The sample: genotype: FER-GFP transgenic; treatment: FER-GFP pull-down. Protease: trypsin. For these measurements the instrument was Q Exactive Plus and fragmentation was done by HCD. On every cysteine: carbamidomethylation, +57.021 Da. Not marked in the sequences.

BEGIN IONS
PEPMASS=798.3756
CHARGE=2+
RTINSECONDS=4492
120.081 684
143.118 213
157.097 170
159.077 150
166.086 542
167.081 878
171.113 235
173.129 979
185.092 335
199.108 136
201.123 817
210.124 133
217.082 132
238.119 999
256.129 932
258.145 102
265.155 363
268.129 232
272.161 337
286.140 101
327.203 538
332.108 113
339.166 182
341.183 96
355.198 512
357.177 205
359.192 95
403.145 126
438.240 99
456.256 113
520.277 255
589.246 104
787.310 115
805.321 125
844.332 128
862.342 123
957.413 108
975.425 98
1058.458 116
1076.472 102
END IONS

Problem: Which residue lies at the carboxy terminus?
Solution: That is phenylalanine (F).

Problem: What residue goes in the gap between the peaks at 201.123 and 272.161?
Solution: Taking the difference yields 71.038, in agreement with alanine (A), residue mass 71.037.

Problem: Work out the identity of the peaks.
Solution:
166.086  y1
265.155  y2
520.277  y5
201.123  b2
272.161  b3
359.192  b4
805.321  b8
862.342  b9
975.425  b10
1076.472  b11
341.183  b4-18
787.310  b8-18
844.332  b9-18
957.413  b10-18
1058.458  b11-18
173.129  a2
143.118  internal GL-28
157.097  internal PS-28
159.077  internal AS
167.081  internal PS-18
171.113  internal GL
185.092  internal PS
199.108  internal TP
217.082  internal SE
238.119  internal PSA-18
256.129  internal PSA
258.145  internal SAV
286.140  internal DGL
332.108  internal SED
355.198  internal PSAV
357.177  internal TPSA
403.145  internal ASED
120.081  imm. F

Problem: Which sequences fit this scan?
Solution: SLASEDSDGLTPSAVF (almost certain, 99%)

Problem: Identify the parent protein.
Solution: Receptor-like protein kinase FERONIA (FER, Q9SCZ4), residues 871 to 886; number of other genes with the same peptide: 4.

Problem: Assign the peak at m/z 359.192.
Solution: Peak m/z 359.192 -> b4: the first 4 residues (SLAS), charge 1+.

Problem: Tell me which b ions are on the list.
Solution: b2, b3, b4, b8, b9, b10 and b11.